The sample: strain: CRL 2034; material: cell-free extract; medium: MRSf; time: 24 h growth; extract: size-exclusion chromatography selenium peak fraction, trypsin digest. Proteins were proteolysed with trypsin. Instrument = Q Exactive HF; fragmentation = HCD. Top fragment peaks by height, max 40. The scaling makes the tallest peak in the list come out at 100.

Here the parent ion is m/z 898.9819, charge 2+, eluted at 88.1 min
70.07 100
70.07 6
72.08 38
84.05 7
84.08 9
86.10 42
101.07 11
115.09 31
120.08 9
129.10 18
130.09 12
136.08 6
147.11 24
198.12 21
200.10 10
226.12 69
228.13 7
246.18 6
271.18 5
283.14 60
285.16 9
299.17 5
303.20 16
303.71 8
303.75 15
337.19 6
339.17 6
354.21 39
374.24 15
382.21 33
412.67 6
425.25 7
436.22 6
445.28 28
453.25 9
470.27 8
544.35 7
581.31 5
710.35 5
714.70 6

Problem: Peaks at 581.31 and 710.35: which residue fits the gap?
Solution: A difference of 129.04 is observed; it matches glutamate (E), residue mass 129.04.

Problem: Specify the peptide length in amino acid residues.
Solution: It has 18 residues.

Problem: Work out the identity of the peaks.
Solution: 70.07 is imm(P); 226.12 is b2; 283.14 is b3; 86.10 is imm(L/I); 354.21 is a4; 72.08 is imm(V); 382.21 is b4; 445.28 is y5; 147.11 is y1; 198.12 is a2; 129.10 is y1-18; 303.20 is y3; 374.24 is y4; 130.09 is y1-17; 101.07 is imm(Q); 200.10 is internal AQ; 285.16 is internal QGV; 84.08 is imm(K-17); 453.25 is b5; 544.35 is y6; 425.25 is a5; 84.05 is imm(E-18); 228.13 is internal GVA; 246.18 is y2; 436.22 is b5-17; 299.17 is internal VAQ; 581.31 is b6; 710.35 is b7

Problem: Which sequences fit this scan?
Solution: PQGVAQEITDTLVAAGVK
Posterior probability: 0.90

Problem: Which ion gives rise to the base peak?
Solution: The signal at m/z 70.07 corresponds to imm(P), namely the immonium ion of proline.

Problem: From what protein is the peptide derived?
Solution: Redox-sensing transcriptional repressor Rex (rex, A0A3F3GZ95), residues 154 to 171.

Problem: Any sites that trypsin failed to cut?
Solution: No, none.

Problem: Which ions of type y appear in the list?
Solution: y1, y2, y3, y4, y5 and y6.